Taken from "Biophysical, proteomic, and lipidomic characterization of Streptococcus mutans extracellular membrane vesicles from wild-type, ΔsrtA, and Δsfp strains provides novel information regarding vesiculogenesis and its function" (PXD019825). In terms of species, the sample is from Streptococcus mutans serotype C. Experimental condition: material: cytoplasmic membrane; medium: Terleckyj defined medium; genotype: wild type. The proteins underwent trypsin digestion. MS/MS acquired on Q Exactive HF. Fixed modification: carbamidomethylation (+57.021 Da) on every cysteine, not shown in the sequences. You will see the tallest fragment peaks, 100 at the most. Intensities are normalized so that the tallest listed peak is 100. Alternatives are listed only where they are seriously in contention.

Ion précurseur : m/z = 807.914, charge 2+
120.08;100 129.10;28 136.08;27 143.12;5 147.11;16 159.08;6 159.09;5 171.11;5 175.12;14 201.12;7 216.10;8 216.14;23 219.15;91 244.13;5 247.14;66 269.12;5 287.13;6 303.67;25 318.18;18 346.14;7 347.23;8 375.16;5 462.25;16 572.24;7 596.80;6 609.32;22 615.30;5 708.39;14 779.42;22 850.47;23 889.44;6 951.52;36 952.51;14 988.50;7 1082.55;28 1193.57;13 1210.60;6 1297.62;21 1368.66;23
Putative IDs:
- FVASQMTAAVFDTVK (0.99)
Molecular formula: C73H115N17O22S
Theoretical neutral mass: 1613.8123 Da
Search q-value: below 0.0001
From protein: DNA topoisomerase 1 (topA, A0AAX1K4Q7)
Observed mass: 1613.813 Da
Fragment ions: {"imm F": 120.08, "y1-H2O": 129.10, "int VA-CO": 143.12, "y1": 147.11, "int AS": 159.08, "int VA": 171.11, "int TV": 201.12, "int SQ": 216.10, "a2": 219.15, "int TAA": 244.13, "b2": 247.14, "int ASQ-H2O": 269.12, "int ASQ": 287.13, "b3": 318.18, "y3": 347.23, "y4": 462.25, "y11-H2O++": 596.80, "y5": 609.32, "y6": 708.39, "y7": 779.42, "y8": 850.47, "y9": 951.52, "b10-H2O": 988.50, "y10": 1082.55, "y11-NH3": 1193.57, "y11": 1210.60, "y12": 1297.62, "y13": 1368.66}